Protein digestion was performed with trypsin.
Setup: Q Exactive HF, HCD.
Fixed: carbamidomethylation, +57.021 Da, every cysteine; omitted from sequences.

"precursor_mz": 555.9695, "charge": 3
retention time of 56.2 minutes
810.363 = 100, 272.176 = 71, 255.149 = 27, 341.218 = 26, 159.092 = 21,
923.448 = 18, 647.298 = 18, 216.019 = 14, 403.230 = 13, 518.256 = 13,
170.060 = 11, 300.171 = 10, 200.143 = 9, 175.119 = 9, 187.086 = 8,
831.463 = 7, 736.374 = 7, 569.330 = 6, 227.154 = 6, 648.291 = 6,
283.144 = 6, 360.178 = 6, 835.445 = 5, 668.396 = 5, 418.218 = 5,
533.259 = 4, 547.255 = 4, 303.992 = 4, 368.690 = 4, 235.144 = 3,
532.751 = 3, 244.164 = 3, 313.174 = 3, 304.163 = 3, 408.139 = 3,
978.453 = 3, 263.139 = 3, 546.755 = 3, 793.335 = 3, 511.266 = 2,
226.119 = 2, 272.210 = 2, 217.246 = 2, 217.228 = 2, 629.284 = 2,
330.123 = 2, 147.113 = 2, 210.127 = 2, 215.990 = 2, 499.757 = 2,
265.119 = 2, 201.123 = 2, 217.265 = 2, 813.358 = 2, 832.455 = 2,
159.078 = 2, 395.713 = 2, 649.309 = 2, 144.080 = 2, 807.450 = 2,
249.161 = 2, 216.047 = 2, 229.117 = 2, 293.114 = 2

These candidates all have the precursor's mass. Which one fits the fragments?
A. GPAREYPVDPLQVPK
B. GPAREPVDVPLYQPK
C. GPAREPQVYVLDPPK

Choice C, GPAREPQVYVLDPPK.

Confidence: secure
Annotated peaks: 341.22 is y3, 831.46 is y7, 736.37 is b7, 569.33 is y5, 360.18 is b7-NH3++, 835.45 is b8, 668.40 is y6, 368.69 is b7++, 244.16 is y2, 511.27 is b5, 226.12 is b3, 147.11 is y1, 499.76 is b9++, 807.45 is a8